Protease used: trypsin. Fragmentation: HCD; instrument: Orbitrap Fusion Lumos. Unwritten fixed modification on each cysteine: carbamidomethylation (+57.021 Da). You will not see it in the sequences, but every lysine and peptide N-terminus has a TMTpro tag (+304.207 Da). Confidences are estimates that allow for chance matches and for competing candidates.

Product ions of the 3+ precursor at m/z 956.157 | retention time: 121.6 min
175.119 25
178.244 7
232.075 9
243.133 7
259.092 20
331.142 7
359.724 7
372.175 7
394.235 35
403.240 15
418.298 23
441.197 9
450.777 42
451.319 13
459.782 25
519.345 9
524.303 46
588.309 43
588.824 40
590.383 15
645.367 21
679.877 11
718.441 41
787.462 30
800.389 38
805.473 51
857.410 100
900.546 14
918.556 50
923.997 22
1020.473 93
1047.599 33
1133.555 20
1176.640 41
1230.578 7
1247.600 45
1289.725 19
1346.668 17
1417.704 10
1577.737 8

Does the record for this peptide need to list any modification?
None.

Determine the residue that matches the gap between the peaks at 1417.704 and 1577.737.
Observed 160.033, residue mass 160.031, matched to cysteine (C) with carbamidomethylation.

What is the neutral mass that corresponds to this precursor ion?
2865.449 Da, from (m/z − 1.00728) × 3.

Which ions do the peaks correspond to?
175.119 y1, 588.309 y5, 800.389 y7, 857.410 y8, 1020.473 y9, 1133.555 y10, 1247.600 y11, 1346.668 y12, 1417.704 y13, 1577.737 y14, 418.298 b1, 519.345 b2, 590.383 b3, 718.441 b4, 805.473 b5, 918.556 b6, 1047.599 b7, 1176.640 b8, 1289.725 b9, 1230.578 y11-NH3, 787.462 b5-H2O, 900.546 b6-H2O, 232.075 int(CA), 243.133 int(IE), 259.092 int(EE), 331.142 int(CAV), 372.175 int(IEE)

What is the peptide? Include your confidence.
1) ITAQSIEELCAVNLYGPDAQVDR: 0.99

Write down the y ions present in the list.
y1, y5, y7, y8, y9, y10, y11, y12, y13 and y14.

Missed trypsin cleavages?
There are none.